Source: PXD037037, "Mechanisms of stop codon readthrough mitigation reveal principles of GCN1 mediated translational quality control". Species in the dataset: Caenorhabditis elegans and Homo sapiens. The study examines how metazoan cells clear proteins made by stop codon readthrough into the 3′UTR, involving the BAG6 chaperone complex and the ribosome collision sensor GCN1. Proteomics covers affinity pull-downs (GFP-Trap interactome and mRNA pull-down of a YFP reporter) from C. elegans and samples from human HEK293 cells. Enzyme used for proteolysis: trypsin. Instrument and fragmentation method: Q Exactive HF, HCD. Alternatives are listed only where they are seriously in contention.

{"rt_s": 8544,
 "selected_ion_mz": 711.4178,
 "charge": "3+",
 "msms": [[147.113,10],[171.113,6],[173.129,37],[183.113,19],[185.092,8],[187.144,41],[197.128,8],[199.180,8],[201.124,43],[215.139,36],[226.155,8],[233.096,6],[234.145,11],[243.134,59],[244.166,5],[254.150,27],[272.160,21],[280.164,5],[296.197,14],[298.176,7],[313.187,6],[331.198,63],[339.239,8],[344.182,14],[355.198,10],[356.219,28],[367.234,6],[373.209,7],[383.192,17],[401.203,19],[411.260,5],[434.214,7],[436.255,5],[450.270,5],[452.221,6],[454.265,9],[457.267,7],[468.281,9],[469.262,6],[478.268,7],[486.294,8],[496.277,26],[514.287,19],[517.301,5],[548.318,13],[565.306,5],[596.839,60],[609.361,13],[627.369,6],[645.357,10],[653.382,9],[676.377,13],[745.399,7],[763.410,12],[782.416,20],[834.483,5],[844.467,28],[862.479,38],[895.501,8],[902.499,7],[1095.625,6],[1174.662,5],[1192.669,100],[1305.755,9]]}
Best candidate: VTIGTIELIPSLLHQSVPSK
Reliability: 99%
PTMs: none
Monoisotopic mass: 2131.2253 Da
Explained intensity: 73%
Cleavages seen: 11 of 19
Source protein: Protein F37C4.5 (CELE_ZK1055.6, H2KZM0)
Position in protein: 361-380
Fragment matches:
y1: 147.113
internal-IG: 171.113
a2: 173.129
b2-H2O: 183.113
internal-PS: 185.092
internal-TI-CO: 187.144
internal-VP: 197.128
b2: 201.124
internal-TI: 215.139
y2: 234.145
internal-IE: 243.134
internal-TIG-H2O: 254.150
internal-TIG: 272.160
internal-IPS-H2O: 280.164
b3-H2O: 296.197
internal-IPS: 298.176
y3-H2O: 313.187
y3: 331.198
internal-TIE: 344.182
internal-IEL: 356.219
internal-TIGT: 373.209
internal-GTIE: 401.203
internal-LIPS: 411.260
b5-H2O: 454.265
internal-TIEL: 457.267
y5: 517.301
y10(2+): 548.318
y11(2+): 596.839
y6: 645.357
y12(2+): 653.382
internal-PSLLHQ: 676.377
y7: 782.416
y8: 895.501
y10: 1095.625
y11-H2O: 1174.662
y11: 1192.669
y12: 1305.755